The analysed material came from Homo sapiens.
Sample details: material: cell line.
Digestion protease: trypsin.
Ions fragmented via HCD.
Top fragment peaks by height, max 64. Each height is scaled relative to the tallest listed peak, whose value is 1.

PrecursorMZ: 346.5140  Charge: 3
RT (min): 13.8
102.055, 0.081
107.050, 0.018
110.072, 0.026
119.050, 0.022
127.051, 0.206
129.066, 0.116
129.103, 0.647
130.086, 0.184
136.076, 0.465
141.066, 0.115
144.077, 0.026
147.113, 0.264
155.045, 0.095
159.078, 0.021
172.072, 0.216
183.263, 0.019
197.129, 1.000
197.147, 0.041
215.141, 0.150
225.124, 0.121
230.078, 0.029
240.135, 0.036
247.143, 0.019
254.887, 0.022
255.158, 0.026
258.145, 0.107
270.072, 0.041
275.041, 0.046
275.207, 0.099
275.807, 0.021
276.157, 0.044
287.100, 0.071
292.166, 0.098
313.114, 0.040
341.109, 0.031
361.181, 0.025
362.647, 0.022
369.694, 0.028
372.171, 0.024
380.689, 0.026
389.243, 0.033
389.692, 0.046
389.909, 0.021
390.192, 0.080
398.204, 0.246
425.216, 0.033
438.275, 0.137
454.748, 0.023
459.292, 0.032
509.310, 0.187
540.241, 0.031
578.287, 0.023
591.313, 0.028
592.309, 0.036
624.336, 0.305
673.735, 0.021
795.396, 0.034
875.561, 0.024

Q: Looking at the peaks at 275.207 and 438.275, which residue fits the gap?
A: The observed gap, 163.068, agrees with the residue mass of tyrosine (Y), 163.063.

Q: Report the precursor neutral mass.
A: 1036.520 Da, calculated as (m/z − 1.00728) × 3.

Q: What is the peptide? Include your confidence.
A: ELGNDAYKK (0.99)

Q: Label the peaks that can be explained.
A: 147.113 (y1+); 275.207 (y2+); 438.275 (y3+); 509.310 (y4+); 255.158 (y4++); 624.336 (y5+); 369.694 (y6++); 795.396 (y7+); 398.204 (y7++); 454.748 (y8++); 129.103 (y1-H2O+); 130.086 (y1-NH3+); 361.181 (y6-NH3++); 389.692 (y7-NH3++); 225.124 (b2-H2O+); 102.055 (a1+); 215.141 (a2+); 144.077 (internal GN-CO); 172.072 (internal GN); 230.078 (internal ND); 287.100 (internal GND); 292.166 (internal YK); 136.076 (Imm-Y)

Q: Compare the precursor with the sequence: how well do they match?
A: Compared with the calculated m/z (346.5136), the error amounts to +1.2 ppm.

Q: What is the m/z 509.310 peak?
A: m/z 509.310 represents y4+, namely the last 4 residues (AYKK), charge 1+.